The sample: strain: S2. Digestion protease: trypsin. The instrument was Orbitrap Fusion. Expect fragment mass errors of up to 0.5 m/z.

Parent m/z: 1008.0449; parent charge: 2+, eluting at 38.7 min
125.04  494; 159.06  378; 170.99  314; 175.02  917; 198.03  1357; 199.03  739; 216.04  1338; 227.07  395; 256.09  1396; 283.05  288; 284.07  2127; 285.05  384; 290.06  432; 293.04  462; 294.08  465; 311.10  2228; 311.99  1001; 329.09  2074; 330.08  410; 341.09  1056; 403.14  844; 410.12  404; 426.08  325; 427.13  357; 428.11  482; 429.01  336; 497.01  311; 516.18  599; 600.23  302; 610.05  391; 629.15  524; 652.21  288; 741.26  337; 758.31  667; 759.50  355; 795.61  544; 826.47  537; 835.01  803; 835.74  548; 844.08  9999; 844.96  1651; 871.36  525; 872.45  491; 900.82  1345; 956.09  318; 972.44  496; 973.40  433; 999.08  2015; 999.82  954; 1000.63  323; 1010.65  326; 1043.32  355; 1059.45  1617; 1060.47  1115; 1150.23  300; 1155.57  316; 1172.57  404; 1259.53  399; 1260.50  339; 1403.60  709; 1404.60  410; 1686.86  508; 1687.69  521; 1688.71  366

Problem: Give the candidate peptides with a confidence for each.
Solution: QSIPWGSSLSTLELLLDR [firm, 99%]

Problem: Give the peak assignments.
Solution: 175.02 y1, 290.06 y2, 403.14 y3, 516.18 y4, 758.31 y6, 871.36 y7, 972.44 y8, 1059.45 y9, 1172.57 y10, 1259.53 y11, 1403.60 y13, 1686.86 y15, 844.08 y15++, 900.82 y16++, 216.04 b2, 329.09 b3, 426.08 b4, 1043.32 b10, 741.26 y6-NH3, 1155.57 y10-NH3, 835.01 y15-H2O++, 198.03 b2-H2O, 311.10 b3-H2O, 652.21 b6-NH3, 999.08 prec-H2O++, 999.82 prec-NH3++, 159.06 imm(W), 759.50 y6 iso1, 1060.47 y9 iso1, 1260.50 y11 iso1, 1404.60 y13 iso1, 1687.69 y15 iso1

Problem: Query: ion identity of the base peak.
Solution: At m/z 844.08 the ion is y15++, which denotes the last 15 residues (PWGSSLSTLELLLDR), charge 2+.

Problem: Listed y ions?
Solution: y1, y2, y3, y4, y6, y7, y8, y9, y10, y11, y13, y15 and y16.

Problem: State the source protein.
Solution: Cleavage and polyadenylation specificity factor 73 (Cpsf73, Q9VE51, Drosophila melanogaster), residues 521 to 538.